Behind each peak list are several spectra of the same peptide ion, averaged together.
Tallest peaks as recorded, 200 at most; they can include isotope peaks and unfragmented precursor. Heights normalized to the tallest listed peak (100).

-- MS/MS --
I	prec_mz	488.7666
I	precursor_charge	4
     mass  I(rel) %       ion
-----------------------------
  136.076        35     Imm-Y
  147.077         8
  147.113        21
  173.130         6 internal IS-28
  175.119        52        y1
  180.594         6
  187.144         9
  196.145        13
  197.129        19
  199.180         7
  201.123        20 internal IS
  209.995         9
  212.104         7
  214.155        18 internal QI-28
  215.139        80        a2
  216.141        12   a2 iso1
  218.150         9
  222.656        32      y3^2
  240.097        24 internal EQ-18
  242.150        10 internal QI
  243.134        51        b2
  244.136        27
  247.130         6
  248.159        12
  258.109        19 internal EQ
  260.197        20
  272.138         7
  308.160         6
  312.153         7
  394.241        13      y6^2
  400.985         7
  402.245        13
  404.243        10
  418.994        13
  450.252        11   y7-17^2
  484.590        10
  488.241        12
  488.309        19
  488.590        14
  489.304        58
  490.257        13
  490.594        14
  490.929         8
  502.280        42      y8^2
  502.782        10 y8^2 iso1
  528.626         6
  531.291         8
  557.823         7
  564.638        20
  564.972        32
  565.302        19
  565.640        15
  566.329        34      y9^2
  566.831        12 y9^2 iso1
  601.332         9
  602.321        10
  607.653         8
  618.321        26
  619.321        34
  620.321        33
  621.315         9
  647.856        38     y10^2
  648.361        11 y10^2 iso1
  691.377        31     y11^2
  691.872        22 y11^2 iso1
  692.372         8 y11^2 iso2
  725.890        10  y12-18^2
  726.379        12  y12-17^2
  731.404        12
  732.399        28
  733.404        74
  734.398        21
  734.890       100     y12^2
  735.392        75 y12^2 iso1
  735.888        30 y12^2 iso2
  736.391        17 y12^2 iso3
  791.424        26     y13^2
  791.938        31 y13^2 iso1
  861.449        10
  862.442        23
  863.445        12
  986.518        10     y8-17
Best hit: IEQISSYKSEITELRR, confident, 99%
Elemental formula: C84H142N24O29
Protein: Keratin, type I cytoskeletal 10 (KRT10, P13645)
Species: Homo sapiens
Residues the ladder does not order: I1-E2, S9-E10, I11-E13, L14-R15

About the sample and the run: Taxonomy: Homo sapiens. The technique used to fragment the peptides was HCD.